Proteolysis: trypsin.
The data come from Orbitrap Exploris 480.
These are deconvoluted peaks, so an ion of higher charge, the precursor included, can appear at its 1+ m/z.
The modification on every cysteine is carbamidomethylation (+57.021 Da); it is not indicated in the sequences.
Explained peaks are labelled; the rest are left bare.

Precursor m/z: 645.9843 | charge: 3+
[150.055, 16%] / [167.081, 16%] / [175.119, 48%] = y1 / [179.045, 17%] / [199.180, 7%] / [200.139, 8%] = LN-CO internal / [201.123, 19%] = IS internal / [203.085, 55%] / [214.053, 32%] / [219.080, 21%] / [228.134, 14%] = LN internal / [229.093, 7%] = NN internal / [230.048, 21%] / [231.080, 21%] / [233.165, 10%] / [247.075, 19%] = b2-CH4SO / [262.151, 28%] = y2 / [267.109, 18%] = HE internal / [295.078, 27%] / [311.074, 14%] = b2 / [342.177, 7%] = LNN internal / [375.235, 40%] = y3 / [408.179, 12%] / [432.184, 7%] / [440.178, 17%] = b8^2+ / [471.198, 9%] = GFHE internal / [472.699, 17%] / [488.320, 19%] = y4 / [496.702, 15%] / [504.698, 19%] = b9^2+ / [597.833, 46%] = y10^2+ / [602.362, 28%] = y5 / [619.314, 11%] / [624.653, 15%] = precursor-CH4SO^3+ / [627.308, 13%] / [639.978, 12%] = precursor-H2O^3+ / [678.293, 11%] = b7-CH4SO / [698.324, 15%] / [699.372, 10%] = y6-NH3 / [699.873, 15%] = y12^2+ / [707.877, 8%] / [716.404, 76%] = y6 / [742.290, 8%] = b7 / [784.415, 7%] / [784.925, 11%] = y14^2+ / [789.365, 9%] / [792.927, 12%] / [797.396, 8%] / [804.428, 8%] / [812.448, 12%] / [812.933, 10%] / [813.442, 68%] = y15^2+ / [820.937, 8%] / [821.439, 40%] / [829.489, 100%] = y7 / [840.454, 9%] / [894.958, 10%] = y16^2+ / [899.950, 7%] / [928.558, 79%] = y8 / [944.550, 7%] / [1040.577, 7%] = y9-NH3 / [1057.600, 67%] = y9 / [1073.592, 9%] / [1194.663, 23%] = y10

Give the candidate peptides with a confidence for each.
M(+15.99)M(+31.99)GGLGFHEVLNNLISR, probable, 90%

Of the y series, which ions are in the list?
y1, y2, y3, y4, y5, y6, y7, y8, y9, y10, y12, y14, y15 and y16.

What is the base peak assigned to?
The peak at m/z 829.489 belongs to y7, i.e. the last 7 residues (LNNLISR), charge 1+.